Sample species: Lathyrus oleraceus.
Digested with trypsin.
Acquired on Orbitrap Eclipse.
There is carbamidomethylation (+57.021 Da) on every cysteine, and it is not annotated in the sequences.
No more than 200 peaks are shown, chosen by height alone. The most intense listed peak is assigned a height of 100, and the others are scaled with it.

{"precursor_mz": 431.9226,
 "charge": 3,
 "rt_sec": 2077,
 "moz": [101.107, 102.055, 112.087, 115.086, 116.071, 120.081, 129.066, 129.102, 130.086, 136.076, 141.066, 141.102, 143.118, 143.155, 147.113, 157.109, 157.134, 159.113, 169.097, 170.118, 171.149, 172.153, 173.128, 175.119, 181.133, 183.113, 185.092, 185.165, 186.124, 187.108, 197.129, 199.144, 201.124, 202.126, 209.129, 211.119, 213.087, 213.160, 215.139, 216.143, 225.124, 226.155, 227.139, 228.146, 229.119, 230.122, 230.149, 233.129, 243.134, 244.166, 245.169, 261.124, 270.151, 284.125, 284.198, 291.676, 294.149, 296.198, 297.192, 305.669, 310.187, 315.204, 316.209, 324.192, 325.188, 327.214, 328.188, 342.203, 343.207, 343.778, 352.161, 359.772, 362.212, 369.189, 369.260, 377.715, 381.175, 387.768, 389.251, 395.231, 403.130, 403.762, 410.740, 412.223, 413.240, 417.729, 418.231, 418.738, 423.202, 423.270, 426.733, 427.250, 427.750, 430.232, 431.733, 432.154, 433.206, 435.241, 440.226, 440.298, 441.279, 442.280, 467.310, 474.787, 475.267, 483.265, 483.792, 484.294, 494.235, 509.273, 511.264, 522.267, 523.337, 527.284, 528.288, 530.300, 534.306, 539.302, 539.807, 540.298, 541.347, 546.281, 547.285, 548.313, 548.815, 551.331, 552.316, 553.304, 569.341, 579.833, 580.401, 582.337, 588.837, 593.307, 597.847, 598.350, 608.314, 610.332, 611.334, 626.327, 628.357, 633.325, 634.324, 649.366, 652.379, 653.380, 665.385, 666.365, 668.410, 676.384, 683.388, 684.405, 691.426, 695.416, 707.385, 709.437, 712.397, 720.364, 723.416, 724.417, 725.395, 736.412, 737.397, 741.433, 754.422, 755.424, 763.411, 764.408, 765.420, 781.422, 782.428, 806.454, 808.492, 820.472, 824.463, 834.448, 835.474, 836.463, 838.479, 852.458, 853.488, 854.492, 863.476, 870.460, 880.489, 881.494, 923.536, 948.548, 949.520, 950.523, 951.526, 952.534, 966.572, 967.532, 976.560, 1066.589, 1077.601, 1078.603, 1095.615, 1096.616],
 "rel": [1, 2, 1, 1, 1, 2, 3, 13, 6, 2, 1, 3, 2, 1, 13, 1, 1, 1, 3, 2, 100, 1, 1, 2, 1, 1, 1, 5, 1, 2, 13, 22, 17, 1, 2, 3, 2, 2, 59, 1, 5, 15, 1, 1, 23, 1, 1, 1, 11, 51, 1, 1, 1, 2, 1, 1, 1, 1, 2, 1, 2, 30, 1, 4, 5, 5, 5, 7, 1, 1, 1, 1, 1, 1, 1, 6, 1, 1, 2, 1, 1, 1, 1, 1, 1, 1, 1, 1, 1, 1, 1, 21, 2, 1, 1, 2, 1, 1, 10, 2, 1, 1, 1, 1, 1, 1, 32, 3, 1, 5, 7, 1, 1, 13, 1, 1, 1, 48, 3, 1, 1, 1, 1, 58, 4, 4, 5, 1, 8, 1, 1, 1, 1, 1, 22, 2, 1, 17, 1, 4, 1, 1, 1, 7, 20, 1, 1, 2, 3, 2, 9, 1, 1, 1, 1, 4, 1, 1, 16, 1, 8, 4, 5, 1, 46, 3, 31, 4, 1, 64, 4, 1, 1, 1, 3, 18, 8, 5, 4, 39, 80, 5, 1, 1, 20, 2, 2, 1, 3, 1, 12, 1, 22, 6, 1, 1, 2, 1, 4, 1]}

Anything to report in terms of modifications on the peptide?
No.

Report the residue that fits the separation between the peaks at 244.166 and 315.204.
A difference of 71.038 is observed; it matches alanine (A), residue mass 71.037.

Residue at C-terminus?
Lysine [K].

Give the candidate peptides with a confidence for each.
  VVEIVARPDAPK (prob. 99%)

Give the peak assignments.
147.113 (y1), 244.166 (y2), 315.204 (y3), 430.232 (y4), 527.284 (y5), 683.388 (y6), 754.422 (y7), 377.715 (y7(2+)), 853.488 (y8), 427.250 (y8(2+)), 966.572 (y9), 483.792 (y9(2+)), 1095.615 (y10), 548.313 (y10(2+)), 597.847 (y11(2+)), 199.144 (b2), 328.188 (b3), 129.102 (y1-H2O), 130.086 (y1-NH3), 226.155 (y2-H2O), 227.139 (y2-NH3), 297.192 (y3-H2O), 412.223 (y4-H2O), 509.273 (y5-H2O), 666.365 (y6-NH3), 736.412 (y7-H2O), 737.397 (y7-NH3), 835.474 (y8-H2O), 836.463 (y8-NH3), 418.738 (y8-NH3(2+)), 474.787 (y9-H2O(2+)), 1077.601 (y10-H2O), 539.302 (y10-H2O(2+)), 588.837 (y11-H2O(2+)), 181.133 (b2-H2O), 171.149 (a2), 141.102 (internal AP-CO), 169.097 (internal AP), 185.092 (internal PD-CO), 185.165 (internal IV-CO), 201.124 (internal VE-CO), 213.087 (internal PD), 213.160 (internal IV), 215.139 (internal EI-CO), 225.124 (internal EI-H2O), 228.146 (internal AR), 229.119 (internal VE), 243.134 (internal EI), 284.125 (internal PDA), 284.198 (internal IVA), 324.192 (internal VEI-H2O), 327.214 (internal VAR), 342.203 (internal VEI), 369.189 (internal RPD), 381.175 (internal PDAP), 413.240 (internal EIVA), 440.226 (internal ARPD), 440.298 (internal IVAR), 101.107 (immonium K), 102.055 (immonium E), 112.087 (immonium R-NH3), 172.153 (a2 iso1), 202.126 (internal VE-CO iso1), 216.143 (internal EI-CO iso1), 230.122 (internal VE iso1), 245.169 (y2 iso1), 316.209 (y3 iso1), 343.207 (internal VEI iso1), 427.750 (y8(2+) iso1), 484.294 (y9(2+) iso1), 528.288 (y5 iso1), 539.807 (y10-H2O(2+) iso1), 548.815 (y10(2+) iso1), 598.350 (y11(2+) iso1), 755.424 (y7 iso1), 854.492 (y8 iso1), 1078.603 (y10-H2O iso1), 1096.616 (y10 iso1)

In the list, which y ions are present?
y1, y2, y3, y4, y5, y6, y7, y8, y9, y10 and y11.

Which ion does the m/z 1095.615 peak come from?
The ion at m/z 1095.615 is y10, corresponding to the last 10 residues (EIVARPDAPK), charge 1+.